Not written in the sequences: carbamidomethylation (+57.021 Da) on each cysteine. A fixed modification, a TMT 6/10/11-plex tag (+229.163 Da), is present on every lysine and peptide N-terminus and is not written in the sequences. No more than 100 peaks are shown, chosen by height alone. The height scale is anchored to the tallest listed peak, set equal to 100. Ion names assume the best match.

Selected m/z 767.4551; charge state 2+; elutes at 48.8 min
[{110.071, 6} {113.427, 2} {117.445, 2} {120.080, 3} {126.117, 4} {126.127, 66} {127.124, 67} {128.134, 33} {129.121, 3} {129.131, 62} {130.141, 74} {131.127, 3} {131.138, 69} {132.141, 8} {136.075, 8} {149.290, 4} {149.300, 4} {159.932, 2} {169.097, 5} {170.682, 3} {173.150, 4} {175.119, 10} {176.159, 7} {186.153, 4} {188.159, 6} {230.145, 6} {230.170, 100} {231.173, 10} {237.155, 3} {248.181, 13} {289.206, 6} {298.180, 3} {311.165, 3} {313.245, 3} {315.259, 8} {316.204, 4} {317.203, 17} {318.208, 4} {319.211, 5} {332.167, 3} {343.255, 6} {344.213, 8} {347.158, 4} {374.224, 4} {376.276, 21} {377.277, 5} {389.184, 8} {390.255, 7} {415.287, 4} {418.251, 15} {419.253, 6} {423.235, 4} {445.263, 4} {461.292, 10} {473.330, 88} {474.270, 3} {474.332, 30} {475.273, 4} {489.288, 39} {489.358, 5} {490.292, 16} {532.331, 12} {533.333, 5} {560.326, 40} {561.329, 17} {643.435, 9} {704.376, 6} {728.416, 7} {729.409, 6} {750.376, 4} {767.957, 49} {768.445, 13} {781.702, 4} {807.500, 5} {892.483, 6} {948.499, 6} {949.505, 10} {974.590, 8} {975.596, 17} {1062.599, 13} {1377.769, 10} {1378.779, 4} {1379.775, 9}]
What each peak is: 376.276 y1 +K; 473.330 y2 +P; 643.435 y4 +GL; 974.590 y7 +PAY; 317.203 b1 +S; 418.251 b2 +T; 489.288 b3 +A; 560.326 b4 +A; 728.416 b6 +PA; 948.499 b8 +YG; 289.206 a1; 390.255 a2; 461.292 a3; 532.331 a4; 169.097 internal AP; 389.184 internal PAYG; 136.075 Imm-Y; 230.170 cleaved tag; 126.117 reporter; 126.127 reporter; 127.124 reporter; 128.134 reporter; 129.131 reporter; 130.141 reporter; 131.138 reporter; 132.141 reporter isotope; 231.173 cleaved tag isotope; 318.208 b1 isotope; 377.277 y1 isotope; 419.253 b2 isotope; 474.332 y2 isotope; 490.292 b3 isotope; 533.333 a4 isotope; 561.329 b4 isotope
Best candidate: STAAPAYGLPK
Match probability: 99%
Bond coverage: 9 of 10 | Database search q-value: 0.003 | Specificity: one end was not made by the enzyme | Order not fixed by the main ion series: P5-A6

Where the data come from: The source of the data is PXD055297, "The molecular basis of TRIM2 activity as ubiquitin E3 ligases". The study covers Homo sapiens and Mus musculus. The sample: method: TMT isobaric labelling, high pH reversed-phase fractionation, nanoLC-MS/MS DDA; fraction: fraction 3. The enzyme used for digestion was trypsin. Fragmentation | HCD.